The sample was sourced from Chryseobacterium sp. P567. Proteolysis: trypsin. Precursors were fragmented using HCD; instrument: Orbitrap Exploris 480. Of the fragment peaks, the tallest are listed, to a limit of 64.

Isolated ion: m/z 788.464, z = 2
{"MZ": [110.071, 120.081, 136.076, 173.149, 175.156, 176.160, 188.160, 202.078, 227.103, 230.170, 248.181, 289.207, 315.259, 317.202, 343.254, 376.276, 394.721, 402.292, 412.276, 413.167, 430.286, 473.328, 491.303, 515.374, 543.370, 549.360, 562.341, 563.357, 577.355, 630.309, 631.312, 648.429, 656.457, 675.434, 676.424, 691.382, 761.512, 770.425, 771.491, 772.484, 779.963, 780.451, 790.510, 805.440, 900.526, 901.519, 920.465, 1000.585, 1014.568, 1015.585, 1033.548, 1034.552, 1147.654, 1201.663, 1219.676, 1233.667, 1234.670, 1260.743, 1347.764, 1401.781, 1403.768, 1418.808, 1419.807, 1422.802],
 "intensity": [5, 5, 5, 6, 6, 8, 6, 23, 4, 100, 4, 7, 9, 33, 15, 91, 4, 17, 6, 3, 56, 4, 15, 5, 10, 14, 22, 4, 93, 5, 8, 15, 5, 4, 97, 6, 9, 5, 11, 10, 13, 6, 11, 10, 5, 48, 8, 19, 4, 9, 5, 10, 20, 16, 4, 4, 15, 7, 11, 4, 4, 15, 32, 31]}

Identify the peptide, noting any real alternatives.
[+229.1629]-LSIIDENWK[+229.1629] (prob. 99%)

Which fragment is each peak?
230.17 [whole tag] | 315.26 [a1] | 343.25 [b1] | 376.28 [y1] | 402.29 [a2] | 412.28 [b2-H2O] | 430.29 [b2] | 515.37 [a3] | 543.37 [b3] | 656.46 [b4] | 805.44 [y4] | 900.53 [b6] | 920.47 [y5] | 1014.57 [b7] | 1033.55 [y6] | 1233.67 [y8]